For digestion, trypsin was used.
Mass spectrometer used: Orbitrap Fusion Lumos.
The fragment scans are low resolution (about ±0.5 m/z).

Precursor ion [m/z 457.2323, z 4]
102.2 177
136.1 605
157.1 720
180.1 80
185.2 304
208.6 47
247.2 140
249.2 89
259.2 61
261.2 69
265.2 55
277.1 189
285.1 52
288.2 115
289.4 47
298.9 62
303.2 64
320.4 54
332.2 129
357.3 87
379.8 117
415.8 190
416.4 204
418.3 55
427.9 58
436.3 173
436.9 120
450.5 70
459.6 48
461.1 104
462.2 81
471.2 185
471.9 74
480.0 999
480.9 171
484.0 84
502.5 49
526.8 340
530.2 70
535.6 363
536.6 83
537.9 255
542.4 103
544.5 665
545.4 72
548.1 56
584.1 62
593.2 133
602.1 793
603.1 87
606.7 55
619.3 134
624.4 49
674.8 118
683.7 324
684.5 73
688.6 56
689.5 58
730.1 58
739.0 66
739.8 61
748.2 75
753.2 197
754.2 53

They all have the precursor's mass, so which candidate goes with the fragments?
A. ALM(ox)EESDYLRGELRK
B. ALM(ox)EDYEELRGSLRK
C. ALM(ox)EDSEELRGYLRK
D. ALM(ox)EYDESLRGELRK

D; ALM(ox)EYDESLRGELRK. Matches (b and y ions) = 15 for A, 15 for B, 12 for C and 19 for D.

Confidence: 0.99
Peak labels: 136.1 = imm. Y, 157.1 = a2, 185.2 = b2, 303.2 = y2, 332.2 = b3, 379.8 = y6²⁺, 416.4 = y3, 436.3 = y7²⁺, 461.1 = b4, 480.0 = y8²⁺, 544.5 = y9²⁺, 602.1 = y10²⁺, 624.4 = b5, 683.7 = y11²⁺